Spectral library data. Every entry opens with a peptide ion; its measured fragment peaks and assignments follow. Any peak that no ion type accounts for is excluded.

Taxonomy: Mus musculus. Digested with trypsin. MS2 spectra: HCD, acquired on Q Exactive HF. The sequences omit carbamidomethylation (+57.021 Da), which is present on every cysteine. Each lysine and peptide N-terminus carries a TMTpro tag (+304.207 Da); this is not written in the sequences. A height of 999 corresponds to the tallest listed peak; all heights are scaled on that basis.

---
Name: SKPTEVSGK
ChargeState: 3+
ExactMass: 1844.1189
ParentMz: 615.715
productMz: [305.214,392.246,412.778,451.320,508.342,576.350,595.374,694.442,824.549,1021.586]
h: [999,551,265,565,566,574,958,466,198,716]
ion: ["whole tag","b1","b2++","y1","y2","b5++","y3","y4","b2","y7"]
Probability correct: 99%